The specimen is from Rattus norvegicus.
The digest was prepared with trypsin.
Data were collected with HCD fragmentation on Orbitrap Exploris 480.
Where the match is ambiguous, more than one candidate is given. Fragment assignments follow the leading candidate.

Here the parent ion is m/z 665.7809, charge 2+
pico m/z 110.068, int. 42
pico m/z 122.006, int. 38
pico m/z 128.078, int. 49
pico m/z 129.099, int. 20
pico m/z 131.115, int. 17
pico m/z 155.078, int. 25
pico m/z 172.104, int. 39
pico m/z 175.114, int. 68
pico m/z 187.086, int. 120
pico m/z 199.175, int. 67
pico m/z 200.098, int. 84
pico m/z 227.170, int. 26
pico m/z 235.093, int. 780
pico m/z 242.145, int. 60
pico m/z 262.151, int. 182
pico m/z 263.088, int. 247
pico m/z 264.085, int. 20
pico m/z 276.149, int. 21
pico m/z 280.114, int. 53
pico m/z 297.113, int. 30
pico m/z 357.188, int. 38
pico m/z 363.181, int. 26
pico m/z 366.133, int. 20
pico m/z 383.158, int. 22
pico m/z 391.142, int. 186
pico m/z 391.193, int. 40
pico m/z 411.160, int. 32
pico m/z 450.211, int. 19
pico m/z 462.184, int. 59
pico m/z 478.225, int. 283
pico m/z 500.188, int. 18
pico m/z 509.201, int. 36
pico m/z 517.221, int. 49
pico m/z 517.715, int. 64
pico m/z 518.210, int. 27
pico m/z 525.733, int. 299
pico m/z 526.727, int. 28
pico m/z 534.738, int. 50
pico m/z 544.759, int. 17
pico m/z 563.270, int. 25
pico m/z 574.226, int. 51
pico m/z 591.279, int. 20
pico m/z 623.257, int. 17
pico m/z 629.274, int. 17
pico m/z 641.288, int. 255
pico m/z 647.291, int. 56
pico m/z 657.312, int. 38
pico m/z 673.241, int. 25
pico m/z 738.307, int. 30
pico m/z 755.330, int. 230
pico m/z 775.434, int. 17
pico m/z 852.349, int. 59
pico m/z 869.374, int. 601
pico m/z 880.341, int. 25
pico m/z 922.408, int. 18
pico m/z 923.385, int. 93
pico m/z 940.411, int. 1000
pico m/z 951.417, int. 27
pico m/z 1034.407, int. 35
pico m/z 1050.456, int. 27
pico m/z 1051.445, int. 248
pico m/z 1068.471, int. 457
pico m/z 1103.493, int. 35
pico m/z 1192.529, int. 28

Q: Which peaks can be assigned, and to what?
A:
m/z 262.151: y2
m/z 391.193: y3
m/z 478.225: y4
m/z 641.288: y5
m/z 755.330: y6
m/z 869.374: y7
m/z 940.411: y8
m/z 1068.471: y9
m/z 534.738: y9++
m/z 591.279: y10++
m/z 263.088: b2
m/z 391.142: b3
m/z 462.184: b4
m/z 738.307: y6-NH3
m/z 852.349: y7-NH3
m/z 922.408: y8-H2O
m/z 923.385: y8-NH3
m/z 1050.456: y9-H2O
m/z 1051.445: y9-NH3
m/z 525.733: y9-H2O++
m/z 673.241: b6-NH3
m/z 235.093: a2

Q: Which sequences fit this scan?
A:
* C[Methylthio]LQANNYSESR (secure, 99%)

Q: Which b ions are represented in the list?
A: b2, b3 and b4.